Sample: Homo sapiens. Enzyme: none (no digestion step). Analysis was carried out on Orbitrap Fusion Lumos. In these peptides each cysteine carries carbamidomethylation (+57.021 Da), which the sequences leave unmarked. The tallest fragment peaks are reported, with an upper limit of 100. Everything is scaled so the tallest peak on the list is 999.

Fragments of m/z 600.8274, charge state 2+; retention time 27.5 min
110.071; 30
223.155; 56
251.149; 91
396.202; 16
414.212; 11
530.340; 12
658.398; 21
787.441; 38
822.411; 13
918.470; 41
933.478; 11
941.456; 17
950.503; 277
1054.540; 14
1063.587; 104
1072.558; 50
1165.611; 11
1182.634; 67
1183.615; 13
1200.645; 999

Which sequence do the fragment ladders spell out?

The precursor m/z of 600.8274 at charge 2+ translates to a neutral mass of 1199.640 Da.

y fragments, read from the C-terminus, starting with one water and one proton (19.018):
y 530.340: +511.322 = a gap, left open
y 658.398: +128.058 = Q
y 787.441: +129.043 = E
y 950.503: +163.062 = Y
y 1063.587: +113.084 = L/I
Remaining mass between the last y ion and MH+: 137.06 = H

Beginning at a proton (1.007), read the b ions from the N-terminus:
b2 251.149: +250.142 = a gap consistent with H + L/I
b3 414.212: +163.063 = Y
b 941.456: +527.244 = a gap, left open
b 1054.540: +113.084 = L/I
Delta (MH+ - H2O - last b): 128.10 = K

From b 941.456, y 530.340 and the neutral mass: 270.14 = a gap consistent with N + R

Result: HLYEQ<gap 270.14>LK, incomplete where a mass is shown. Any L could be I.

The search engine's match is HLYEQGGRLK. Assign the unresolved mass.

270.14 Da is GGR, whose residues add up to 270.144.
The peptide's calculated mass is 1199.641 Da.

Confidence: very strong
Peaks accounted for:
mz,ion
110.071,imm(H)
223.155,a(2)
251.149,b(2)
396.202,b(3)-H2O
414.212,b(3)
530.340,y(5)
658.398,y(6)
787.441,y(7)
933.478,y(8)-NH3
941.456,b(8)
950.503,y(8)
1054.540,b(9)
1063.587,y(9)
1200.645,p